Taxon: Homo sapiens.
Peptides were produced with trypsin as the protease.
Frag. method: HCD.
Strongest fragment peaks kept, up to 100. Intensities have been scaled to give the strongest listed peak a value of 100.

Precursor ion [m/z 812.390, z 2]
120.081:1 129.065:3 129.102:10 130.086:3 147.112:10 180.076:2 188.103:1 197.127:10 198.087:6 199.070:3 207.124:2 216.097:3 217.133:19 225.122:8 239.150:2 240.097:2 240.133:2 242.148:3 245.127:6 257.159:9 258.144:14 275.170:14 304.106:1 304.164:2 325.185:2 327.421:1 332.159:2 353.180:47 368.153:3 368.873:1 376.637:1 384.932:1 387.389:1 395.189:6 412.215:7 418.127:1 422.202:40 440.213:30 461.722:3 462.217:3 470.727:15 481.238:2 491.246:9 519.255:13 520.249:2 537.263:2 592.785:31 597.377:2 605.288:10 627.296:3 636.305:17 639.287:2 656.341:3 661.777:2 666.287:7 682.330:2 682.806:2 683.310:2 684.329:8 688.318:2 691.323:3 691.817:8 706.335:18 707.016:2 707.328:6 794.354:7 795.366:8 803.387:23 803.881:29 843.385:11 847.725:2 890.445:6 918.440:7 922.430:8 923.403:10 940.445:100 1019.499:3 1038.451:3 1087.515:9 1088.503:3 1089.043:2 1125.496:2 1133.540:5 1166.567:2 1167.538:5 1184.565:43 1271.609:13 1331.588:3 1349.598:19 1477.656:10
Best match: [Gln->pyro-Glu]-QIQSPFPHTNSEQK
Reliability: high, 99%
Mods: cyclisation to pyroglutamate on the N-terminus | Elemental formula: C71H106N20O24 | Monoisotopic mass: 1622.7689 Da | Explained intensity: 89% | Protein: Protein shisa-2 homolog (SHISA2, Q6UWI4) | Order taken from the database: Q1-I2, S11-E12
Fragment ions:
940.445	y8
353.180	b3
1184.565	y10
422.202	y7(2+)
592.785	y10(2+)
440.213	b4
803.881	precursor-NH3(2+)
803.387	precursor-H2O(2+)
1349.598	b12
217.133	internal-PF-CO
706.335	y6
636.305	y11(2+)
470.727	y8(2+)
275.170	y2
258.144	y2-NH3
519.255	b5-H2O
1271.609	y11
843.385	y7
1477.656	b13
129.102	y1-H2O
147.112	y1
197.127	a2
923.403	y8-NH3
605.288	y5
257.159	y2-H2O
491.246	y4
1087.515	y9
225.122	b2
691.817	y12-NH3(2+)
922.430	y8-H2O
684.329	b6
666.287	internal-PHTNSE
918.440	b8
412.215	a4
890.445	a8
198.087	internal-QS-H2O
245.127	internal-PF
1133.540	b10
1167.538	y10-NH3
216.097	internal-QS
627.296	y11-H2O(2+)
1331.588	b12-H2O
242.148	internal-IQ
130.086	y1-NH3
691.323	y12-H2O(2+)
1019.499	b9
461.722	y8-H2O(2+)
656.341	a6
462.217	y8-NH3(2+)
1166.567	y10-H2O
537.263	b5
325.185	a3
332.159	internal-SPF
688.318	y6-H2O
120.081	Imm-F
188.103	internal-QS-CO